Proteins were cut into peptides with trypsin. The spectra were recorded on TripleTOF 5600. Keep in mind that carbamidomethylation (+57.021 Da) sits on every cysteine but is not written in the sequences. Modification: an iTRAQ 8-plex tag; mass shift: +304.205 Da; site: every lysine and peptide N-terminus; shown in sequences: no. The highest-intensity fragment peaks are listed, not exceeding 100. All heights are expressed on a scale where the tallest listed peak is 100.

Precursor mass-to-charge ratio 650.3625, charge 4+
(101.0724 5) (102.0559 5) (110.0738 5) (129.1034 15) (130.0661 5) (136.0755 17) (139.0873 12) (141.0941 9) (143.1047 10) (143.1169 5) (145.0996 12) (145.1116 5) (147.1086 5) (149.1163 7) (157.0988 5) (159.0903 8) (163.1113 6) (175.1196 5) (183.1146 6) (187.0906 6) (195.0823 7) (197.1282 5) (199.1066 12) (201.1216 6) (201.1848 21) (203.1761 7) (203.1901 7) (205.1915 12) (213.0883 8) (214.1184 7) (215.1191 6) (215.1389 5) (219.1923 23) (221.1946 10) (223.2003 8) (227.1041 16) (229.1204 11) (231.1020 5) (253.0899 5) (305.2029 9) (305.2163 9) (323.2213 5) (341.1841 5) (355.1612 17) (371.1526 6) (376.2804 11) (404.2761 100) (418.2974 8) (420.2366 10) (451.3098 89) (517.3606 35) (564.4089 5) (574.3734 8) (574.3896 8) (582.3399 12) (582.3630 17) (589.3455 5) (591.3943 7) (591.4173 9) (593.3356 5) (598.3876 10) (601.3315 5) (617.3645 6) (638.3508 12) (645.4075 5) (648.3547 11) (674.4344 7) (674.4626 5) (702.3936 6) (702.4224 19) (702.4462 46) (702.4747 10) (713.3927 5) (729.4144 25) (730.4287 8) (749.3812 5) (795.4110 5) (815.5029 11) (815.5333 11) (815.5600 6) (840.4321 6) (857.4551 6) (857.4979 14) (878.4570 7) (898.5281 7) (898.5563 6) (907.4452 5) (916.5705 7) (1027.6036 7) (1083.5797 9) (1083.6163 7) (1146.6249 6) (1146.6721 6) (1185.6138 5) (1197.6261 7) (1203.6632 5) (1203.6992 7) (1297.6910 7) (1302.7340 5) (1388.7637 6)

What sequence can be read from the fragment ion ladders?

With m/z 650.3625 and charge 4+, the precursor has a neutral mass of 2597.421 Da.

y series read C-terminus first; origin at water plus a proton (19.018):
y1 451.3098: +432.2920 = K(+304.21)
y2 582.3630: +131.0532 = M
y3 729.4144: +147.0514 = F
y ion 1083.5797: +354.1653 = an unresolved gap
y ion 1197.6261: +114.0464 = N
End of the y ladder to MH+: 1400.80 = an unresolved gap

Here is the b series, read from the N-terminus and starting from a proton (1.007):
b1 404.2761: +403.2688 = V with the terminal +304.21
b2 517.3606: +113.0845 = L/I
b3 574.3896: +57.0290 = G
b4 702.4462: +128.0566 = Q
b5 815.5333: +113.0871 = L/I
b6 916.5705: +101.0372 = T
b8 1146.6721: +230.1016 = maybe E + T, or M + V; order not shown
b9 1203.6992: +57.0271 = G

Between the cleavages of b 1203.6992 and y 1197.6261, by the precursor mass: 198.11 = maybe P + T; order not shown

The steps fix VLGQLT{230.1016}G{198.11}N{354.1653}FMK, where a mass stands for residues that they leave open. Read L as L or I.

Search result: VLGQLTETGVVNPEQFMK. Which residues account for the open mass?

Gap 230.1016 -> ET (230.090)
Gap 198.11 -> VV (198.137)
Gap 354.1653 -> PEQ (354.154)
Peptide mass: 2597.435 Da (calculated).

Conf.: 99%
Identified fragments: imm Q = 101.0724 | imm E = 102.0559 | int PEQ = 355.1612 | a1 = 376.2804 | b1 = 404.2761 | y1 = 451.3098 | b2 = 517.3606 | b3 = 574.3896 | y2 = 582.3630 | b4 = 702.4462 | y3 = 729.4144 | b5 = 815.5333 | y4 = 857.4979 | b6-H2O = 898.5563 | b6 = 916.5705 | b7-H2O = 1027.6036 | y6 = 1083.5797 | b8 = 1146.6721 | y7 = 1197.6261 | b9 = 1203.6992 | b10 = 1302.7340